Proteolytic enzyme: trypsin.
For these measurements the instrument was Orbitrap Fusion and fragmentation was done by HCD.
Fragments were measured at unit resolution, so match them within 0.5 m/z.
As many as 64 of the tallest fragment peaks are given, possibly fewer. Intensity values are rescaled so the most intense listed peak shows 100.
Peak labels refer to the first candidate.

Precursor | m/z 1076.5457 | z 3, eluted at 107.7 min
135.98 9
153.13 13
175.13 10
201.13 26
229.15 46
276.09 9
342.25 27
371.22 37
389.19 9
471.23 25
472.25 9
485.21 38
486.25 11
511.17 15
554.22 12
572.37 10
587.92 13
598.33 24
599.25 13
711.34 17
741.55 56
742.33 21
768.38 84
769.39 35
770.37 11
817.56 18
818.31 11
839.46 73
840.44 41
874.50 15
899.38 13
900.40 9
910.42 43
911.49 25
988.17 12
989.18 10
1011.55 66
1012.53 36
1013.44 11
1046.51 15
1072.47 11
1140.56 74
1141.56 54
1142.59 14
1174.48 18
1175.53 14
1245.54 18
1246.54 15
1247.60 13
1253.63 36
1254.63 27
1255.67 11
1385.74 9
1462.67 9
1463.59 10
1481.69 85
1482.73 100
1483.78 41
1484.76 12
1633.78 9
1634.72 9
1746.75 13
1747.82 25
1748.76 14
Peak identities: 1481.69: y14, 768.38: y7, 1140.56: y11, 839.46: y8, 1011.55: y10, 741.55: y14++, 1141.56: y11 M+1, 910.42: y9, 840.44: y8 M+1, 485.21: y4, 371.22: y3, 1012.53: y10 M+1, 1253.63: y12, 769.39: y7 M+1, 1254.63: y12 M+1, 911.49: y9 M+1, 598.33: y5, 817.56: b14++ or y16-H2O++, 1245.54: b10, 1174.48: b9, 711.34: y6, 511.17: b4, 1046.51: b8, 1246.54: b10 M+1, 1175.53: b9 M+1, 1746.75: b15, 587.92: b9++, 899.38: b7, 988.17: b17++, 486.25: y4 M+1, 175.13: y1, 135.98: immonium Y, 1633.78: b14 or y16-H2O, 900.40: b7 M+1
Best match: YPHLPYQFQASEN(+0.98)GLPMIETAAGLLNPVR (0.85); YPHLPYQFQ(+0.98)ASENGLPMIETAAGLLNPVR (0.10)
Modifications: deamidation on N13; Elemental formula: C147H223N37O43S; Precursor error: +1.0 ppm; Order not fixed by the main ion series: Y1-L4, P5-Q7, S11-L15, P16-M17, P27-V28